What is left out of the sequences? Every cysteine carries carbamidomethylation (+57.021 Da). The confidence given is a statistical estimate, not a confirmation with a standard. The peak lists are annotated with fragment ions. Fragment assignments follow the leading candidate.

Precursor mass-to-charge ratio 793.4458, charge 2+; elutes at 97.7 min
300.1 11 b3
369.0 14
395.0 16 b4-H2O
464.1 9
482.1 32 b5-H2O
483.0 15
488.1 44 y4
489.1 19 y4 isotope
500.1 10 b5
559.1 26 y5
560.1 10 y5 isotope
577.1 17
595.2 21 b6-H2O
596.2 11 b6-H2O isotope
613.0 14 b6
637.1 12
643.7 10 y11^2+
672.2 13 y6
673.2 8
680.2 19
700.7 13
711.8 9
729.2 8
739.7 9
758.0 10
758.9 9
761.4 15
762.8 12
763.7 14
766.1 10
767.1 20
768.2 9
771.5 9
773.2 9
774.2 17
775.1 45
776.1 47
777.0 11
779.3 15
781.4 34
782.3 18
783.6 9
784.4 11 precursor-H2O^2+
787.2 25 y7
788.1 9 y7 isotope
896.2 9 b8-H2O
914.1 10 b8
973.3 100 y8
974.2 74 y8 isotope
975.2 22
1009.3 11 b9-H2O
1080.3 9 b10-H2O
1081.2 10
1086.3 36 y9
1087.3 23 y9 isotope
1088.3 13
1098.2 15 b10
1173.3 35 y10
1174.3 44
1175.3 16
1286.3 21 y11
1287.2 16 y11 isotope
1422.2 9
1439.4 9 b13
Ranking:
1) EGILSIWDIADIIK (0.99)
PTMs: none
Molecular formula: C74H120N16O22
Calculated monoisotopic mass: 1584.8763 Da
Mass error: +0.5 ppm
Bonds covered: 9 of 13
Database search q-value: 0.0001
Observed mass: 1584.877 Da
Order not shown by the fragments: E1-I3, D11-I13

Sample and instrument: The digest was prepared with trypsin. Which fragmentation method? CID. Fragments were measured at unit resolution, so match them within 0.5 m/z.